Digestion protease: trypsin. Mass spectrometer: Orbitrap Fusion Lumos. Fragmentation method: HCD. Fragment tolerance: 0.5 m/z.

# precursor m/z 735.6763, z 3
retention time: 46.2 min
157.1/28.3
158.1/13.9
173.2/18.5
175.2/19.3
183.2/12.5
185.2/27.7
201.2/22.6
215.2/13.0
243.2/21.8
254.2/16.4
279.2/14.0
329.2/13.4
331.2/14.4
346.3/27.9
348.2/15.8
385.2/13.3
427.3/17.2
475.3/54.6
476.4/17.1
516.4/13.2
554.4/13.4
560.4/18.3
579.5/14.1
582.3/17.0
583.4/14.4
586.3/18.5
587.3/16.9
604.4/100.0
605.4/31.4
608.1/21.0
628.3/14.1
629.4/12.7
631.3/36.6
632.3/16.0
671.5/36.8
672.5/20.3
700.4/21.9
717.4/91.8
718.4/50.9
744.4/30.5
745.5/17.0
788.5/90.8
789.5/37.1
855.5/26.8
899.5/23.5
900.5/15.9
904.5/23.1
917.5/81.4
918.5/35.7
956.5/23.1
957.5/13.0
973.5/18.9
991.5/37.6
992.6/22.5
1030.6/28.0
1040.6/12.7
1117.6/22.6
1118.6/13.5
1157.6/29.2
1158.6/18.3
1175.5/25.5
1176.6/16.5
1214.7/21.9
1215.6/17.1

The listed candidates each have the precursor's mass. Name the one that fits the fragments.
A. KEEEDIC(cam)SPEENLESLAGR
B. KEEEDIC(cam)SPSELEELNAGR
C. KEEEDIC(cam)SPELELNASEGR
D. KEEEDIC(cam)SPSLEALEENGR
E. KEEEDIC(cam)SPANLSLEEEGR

The answer is D.

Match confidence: 99%
What each peak is: 157.1 -> y1-H2O | 175.2 -> y1 | 215.2 -> y2-NH3 | 329.2 -> y3-NH3 | 346.3 -> y3 | 475.3 -> y4 | 476.4 -> y4 iso1 | 579.5 -> b10-H2O^2+ | 586.3 -> y5-H2O | 604.4 -> y5 | 605.4 -> y5 iso1 | 608.1 -> y11^2+ | 631.3 -> b5 | 632.3 -> b5 iso1 | 700.4 -> y6-NH3 or b12-H2O^2+ | 717.4 -> y6 | 718.4 -> y6 iso1 | 744.4 -> b6 | 745.5 -> b6 iso1 | 788.5 -> y7 | 789.5 -> y7 iso1 | 899.5 -> y8-H2O | 904.5 -> b7 | 917.5 -> y8 | 918.5 -> y8 iso1 | 973.5 -> b8-H2O | 991.5 -> b8 | 992.6 -> b8 iso1 | 1030.6 -> y9 | 1117.6 -> y10 | 1118.6 -> y10 iso1 | 1157.6 -> b10-H2O | 1158.6 -> b10-H2O iso1 | 1175.5 -> b10 | 1176.6 -> b10 iso1 | 1214.7 -> y11 | 1215.6 -> y11 iso1